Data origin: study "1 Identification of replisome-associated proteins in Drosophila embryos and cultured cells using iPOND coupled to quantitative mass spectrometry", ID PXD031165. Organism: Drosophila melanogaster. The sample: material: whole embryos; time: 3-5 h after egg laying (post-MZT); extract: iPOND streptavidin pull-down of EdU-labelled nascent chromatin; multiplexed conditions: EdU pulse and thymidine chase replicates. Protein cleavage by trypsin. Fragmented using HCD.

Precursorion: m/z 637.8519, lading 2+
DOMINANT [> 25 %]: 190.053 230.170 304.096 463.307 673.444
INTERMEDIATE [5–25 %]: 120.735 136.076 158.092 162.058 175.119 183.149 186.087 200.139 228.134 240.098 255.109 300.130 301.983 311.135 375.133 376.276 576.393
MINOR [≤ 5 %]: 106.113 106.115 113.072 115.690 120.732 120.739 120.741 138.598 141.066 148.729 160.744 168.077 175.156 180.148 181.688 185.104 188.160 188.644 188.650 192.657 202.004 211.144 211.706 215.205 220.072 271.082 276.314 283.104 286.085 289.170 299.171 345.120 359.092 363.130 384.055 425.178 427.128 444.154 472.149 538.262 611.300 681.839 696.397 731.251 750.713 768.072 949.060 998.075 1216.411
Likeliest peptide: (+42.01)-M(+15.99)NANLPISK(+229.16) - confident
PTMs: acetylation on the N-terminus, oxidation on M1 and a TMT 6/10/11-plex tag on K9
Error: -0.8 ppm
Share of listed intensity explained: 71%
Backbone bonds with an ion: 7 of 8
Order not fixed by the main ion series: N4-L5
Peak identities:
b1: 190.053
y2: 463.307
tag ion: 230.170
y4: 673.444
b2: 304.096
int(NA): 186.087
y1: 376.276
y3: 576.393
int(NA-CO): 158.092
b2-CH4SO: 240.098
int(LP-CO): 183.149
b3: 375.133
b3-CH4SO: 311.135
int(NAN): 300.130
a1: 162.058
int(NL-CO): 200.139
int(NL): 228.134
b5-CH4SO: 538.262
b4-CH4SO: 425.178
int(ANL): 299.171
b4-NH3: 472.149
int(LP): 211.144
b2-H2O: 286.085